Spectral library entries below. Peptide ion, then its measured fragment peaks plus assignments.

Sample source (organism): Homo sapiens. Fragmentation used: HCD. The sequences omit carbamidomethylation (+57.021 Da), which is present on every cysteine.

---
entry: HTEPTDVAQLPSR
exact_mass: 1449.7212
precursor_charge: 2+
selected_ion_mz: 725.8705
mz: [100.597, 110.071, 120.081, 129.102, 130.086, 136.076, 147.113, 156.076, 158.092, 166.097, 166.828, 171.112, 175.119, 187.090, 193.107, 194.092, 195.087, 199.107, 199.487, 203.103, 211.118, 213.475, 221.103, 223.867, 239.114, 244.426, 248.160, 269.125, 299.172, 306.120, 314.136, 321.155, 322.151, 324.130, 332.135, 342.176, 345.213, 350.146, 351.272, 359.204, 367.084, 368.156, 413.201, 448.283, 472.288, 484.240, 598.673, 662.363, 671.383, 683.420, 720.433, 770.452, 800.418, 840.956, 875.634, 885.468, 986.526, 1083.577, 1107.496, 1194.618, 1212.620, 1291.589, 1313.673, 1323.650]
intensity: [2, 100, 2, 8, 4, 7, 6, 4, 3, 13, 3, 3, 14, 2, 3, 4, 15, 5, 2, 3, 9, 2, 6, 2, 40, 2, 3, 5, 2, 30, 5, 4, 5, 5, 12, 8, 9, 5, 2, 10, 2, 5, 3, 2, 3, 2, 3, 10, 6, 4, 2, 26, 2, 2, 2, 3, 3, 41, 5, 3, 14, 2, 7, 3]
ann: [null, "immonium H", null, null, null, null, null, null, "y(1)-NH3", null, null, "internal VA", "y(1)", null, null, null, null, "internal PT", null, null, "a(2)", null, "b(2)-H2O", null, "b(2)", null, null, null, "internal VAQ", null, "internal PTD", null, null, null, null, "y(3)-NH3", null, "b(3)-H2O", null, "y(3)", null, "b(3)", "internal PTDV", null, "y(4)", "internal PTDVA", null, null, "y(6)", null, null, "y(7)", null, null, null, null, "y(9)", "y(10)", null, "y(11)-H2O", "y(11)", null, "y(12)", null]
How sure: almost certain, 99%

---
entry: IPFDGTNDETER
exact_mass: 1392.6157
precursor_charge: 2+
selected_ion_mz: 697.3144
mz: [120.081, 175.119, 183.149, 211.144, 217.133, 235.107, 245.128, 263.101, 304.160, 358.212, 360.155, 405.209, 417.177, 473.238, 500.213, 534.252, 583.242, 592.246, 623.262, 631.766, 640.773, 649.276, 688.311, 709.351, 709.849, 746.292, 747.296, 763.319, 793.398, 793.898, 860.381, 864.368, 903.377, 904.368, 921.390, 1018.406, 1019.396, 1036.417, 1165.481, 1183.485, 1193.468, 1280.537]
intensity: [7, 6, 11, 12, 23, 2, 11, 2, 1, 2, 14, 5, 2, 4, 1, 10, 2, 3, 2, 14, 100, 5, 3, 2, 3, 2, 2, 9, 1, 5, 1, 6, 2, 1, 32, 4, 3, 48, 2, 39, 2, 11]
ann: ["immonium F", "y(1)", "a(2)", "b(2)", "internal PF-CO", "internal FD-CO", "internal PF", "internal FD", "y(2)", "b(3)", "internal PFD", "y(3)", "internal PFDG", "b(4)", null, "y(4)", "y(10)-H2O^2+", "y(10)^2+", null, "y(11)-H2O^2+", "y(11)^2+", "y(5)", "precursor-H2O^2+", null, null, "y(6)-NH3", null, "y(6)", null, null, "b(8)", "y(7)", "y(8)-H2O", "y(8)-NH3", "y(8)", "y(9)-H2O", "y(9)-NH3", "y(9)", "y(10)-H2O", "y(10)", null, "y(11)"]
How sure: almost certain, 99%

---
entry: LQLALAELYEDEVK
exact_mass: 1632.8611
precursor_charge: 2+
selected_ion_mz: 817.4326
mz: [110.071, 120.080, 129.102, 130.086, 131.117, 136.075, 141.102, 147.112, 157.133, 159.111, 175.118, 183.111, 183.148, 185.128, 185.163, 187.107, 208.095, 213.086, 214.154, 215.136, 217.080, 225.122, 226.117, 233.163, 242.148, 243.131, 246.180, 253.189, 268.164, 282.179, 286.138, 296.157, 298.210, 310.175, 313.186, 338.203, 355.231, 357.212, 381.247, 408.139, 409.242, 426.267, 458.256, 535.287, 592.233, 616.748, 619.289, 627.351, 648.368, 683.402, 684.351, 718.349, 774.425, 782.354, 895.436, 1006.467, 1024.474, 1060.557, 1095.513, 1208.590, 1231.321, 1279.627, 1280.658, 1392.717]
intensity: [8, 25, 23, 8, 26, 24, 5, 21, 16, 5, 6, 6, 4, 18, 4, 6, 14, 4, 8, 5, 4, 36, 7, 16, 100, 12, 17, 7, 6, 6, 6, 4, 14, 6, 8, 4, 30, 8, 15, 4, 7, 16, 19, 30, 4, 4, 17, 5, 6, 4, 5, 4, 5, 22, 8, 5, 20, 5, 37, 17, 5, 18, 12, 16]
ann: [null, null, "y(1)-H2O", "y(1)-NH3", null, "immonium Y", null, "y(1)", "internal LA-CO", null, null, null, null, "internal LA", null, null, null, null, "a(2)", "internal EL-CO", null, "b(2)-NH3", null, null, "b(2)", "internal EL", "y(2)", null, null, null, null, null, "internal LAL", null, "internal QLA", "b(3)-NH3", "b(3)", "y(3)-H2O", null, "internal YED", "b(4)-NH3", "b(4)", null, null, null, null, "y(5)", null, null, null, null, null, null, "y(6)", "y(7)", "y(8)-H2O", "y(8)", null, "y(9)", "y(10)", null, "y(11)", null, "y(12)"]
How sure: almost certain, 99%